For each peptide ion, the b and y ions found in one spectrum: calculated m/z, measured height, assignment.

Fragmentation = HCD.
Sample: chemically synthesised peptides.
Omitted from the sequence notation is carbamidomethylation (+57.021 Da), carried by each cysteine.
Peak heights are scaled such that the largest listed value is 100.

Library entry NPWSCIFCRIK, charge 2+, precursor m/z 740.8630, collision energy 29
147.113	12	y1
212.103	7	b2
260.197	16	y2
398.182	28	b3
485.214	7	b4
498.760	4	y7²⁺
576.329	5	y4
611.268	6	b9²⁺
635.315	40	y9²⁺
683.842	100	y10²⁺
723.397	28	y5
836.481	14	y6
996.512	37	y7
1083.544	86	y8
1269.623	31	y9

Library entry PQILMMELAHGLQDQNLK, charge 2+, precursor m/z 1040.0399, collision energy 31
147.113	7	y1
226.119	100	b2
260.197	6	y2
339.203	77	b3
374.240	10	y3
452.287	35	b4
502.298	13	y4
583.327	20	b5
617.325	10	y5
714.368	7	b6
745.384	9	y6
789.394	1	b14²⁺
814.400	2	y14²⁺
843.410	15	b7
853.424	4	b15²⁺
858.468	7	y7
870.942	4	y15²⁺
910.445	4	b16²⁺
915.489	42	y8
927.484	6	y16²⁺
956.494	8	b8
966.987	3	b17²⁺
1027.531	8	b9
1052.548	38	y9
1123.585	24	y10
1164.590	7	b10
1221.612	5	b11
1236.670	16	y11
1334.696	4	b12
1365.712	12	y12
1462.755	3	b13
1496.753	13	y13
1577.781	6	b14
1627.793	12	y14
1740.877	5	y15

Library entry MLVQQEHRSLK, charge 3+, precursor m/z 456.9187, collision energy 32
147.113	11	y1
245.132	23	b2
260.197	2	y2
320.698	4	y5²⁺
344.200	1	b3
347.229	5	y3
385.219	1	y6²⁺
433.713	2	b7²⁺
449.249	8	y7²⁺
503.330	10	y4
511.764	1	b8²⁺
513.278	30	y8²⁺
562.812	100	y9²⁺
619.354	60	y10²⁺
640.389	21	y5
769.432	16	y6
866.419	1	b7
897.490	30	y7
1025.549	9	y8

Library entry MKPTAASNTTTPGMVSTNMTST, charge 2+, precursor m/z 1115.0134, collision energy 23
207.098	6	y2
260.143	16	b2
308.145	5	y3
439.186	6	y4
529.280	7	b5
553.229	6	y5
600.317	8	b6
654.276	6	y6
741.308	24	y7
801.392	10	b8
840.377	10	y8
895.924	17	b18²⁺
902.440	12	b9
961.444	40	b19²⁺
1003.488	36	b10
1011.968	30	b20²⁺
1055.484	18	b21²⁺
1104.535	100	b11
1125.491	100	y11
1226.539	21	y12
1327.587	5	y13
1389.650	19	b14
1488.719	52	b15
1575.750	11	b16
1676.798	11	b17
1790.841	6	b18
1921.882	5	b19
1969.884	9	y20

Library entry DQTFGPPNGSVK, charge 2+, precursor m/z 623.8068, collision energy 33
147.113	84	y1
244.093	78	b2
246.181	9	y2
345.140	28	b3
349.695	7	y7²⁺
601.330	22	y6
698.383	75	y7
755.405	100	y8
902.473	41	y9
1003.521	40	y10

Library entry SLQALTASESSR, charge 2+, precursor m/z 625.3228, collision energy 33
175.119	17	y1
201.123	40	b2
329.182	33	b3
349.183	8	y3
400.219	24	b4
478.226	8	y4
565.258	35	y5
636.295	47	y6
737.342	100	y7
850.427	62	y8
921.464	67	y9
1049.522	19	y10

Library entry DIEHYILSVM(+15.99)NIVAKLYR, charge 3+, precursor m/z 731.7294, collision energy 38
175.119	23	y1
229.118	6	b2
290.184	1	y4²⁺
325.703	3	y5²⁺
338.182	10	y2
375.237	3	y6²⁺
431.779	2	y7²⁺
451.266	18	y3
486.245	4	b8²⁺
488.801	2	y8²⁺
495.220	32	b4
579.361	19	y4
609.297	1	b10²⁺
650.398	64	y5
655.368	2	y11²⁺
658.283	48	b5
711.911	2	y12²⁺
749.467	100	y6
768.453	2	y13²⁺
771.367	41	b6
862.551	15	y7
884.451	26	b7
971.483	15	b8
976.594	29	y8
1070.552	4	b9
1123.629	4	y9
1217.587	3	b10
1309.730	3	y11
1331.630	3	b11

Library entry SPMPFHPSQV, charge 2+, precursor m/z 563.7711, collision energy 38
118.086	9	y1
185.092	100	b2
246.145	17	y2
333.177	10	y3
349.160	1	b6²⁺
397.686	5	b7²⁺
430.230	73	y4
560.254	3	b5
567.289	25	y5
697.313	9	b6
714.357	8	y6
811.410	62	y7
942.450	15	y8

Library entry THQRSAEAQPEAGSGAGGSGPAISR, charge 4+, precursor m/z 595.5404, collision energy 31
175.119	6	y1
184.090	2	b3²⁺
239.114	14	b2
262.151	28	y2
272.166	45	y5²⁺
300.677	15	y6²⁺
341.175	2	b6²⁺
344.193	8	y7²⁺
367.172	3	b3
372.704	2	y8²⁺
375.235	16	y3
401.214	4	y9²⁺
405.696	4	b7²⁺
412.530	13	b11³⁺
436.209	13	b12³⁺
436.733	2	y10²⁺
441.215	11	b8²⁺
446.272	18	y4
455.216	8	b13³⁺
465.244	2	y11²⁺
484.227	2	b14³⁺
503.234	5	b15³⁺
505.244	100	b9²⁺
526.913	3	b16³⁺
543.325	77	y5
545.921	3	b17³⁺
553.771	6	b10²⁺
600.346	59	y6
618.292	57	b11²⁺
645.296	4	b21³⁺
653.810	27	b12²⁺
681.343	3	b6
682.321	30	b13²⁺
685.837	5	y16²⁺
687.378	33	y7
725.837	13	b14²⁺
744.400	36	y8
754.348	51	b15²⁺
789.866	18	b16²⁺
801.421	78	y9
810.385	8	b7
818.377	9	b17²⁺
846.888	8	b18²⁺
872.458	9	y10
881.422	16	b8
890.404	3	b19²⁺
918.915	8	b20²⁺
929.480	8	y11
1009.481	58	b9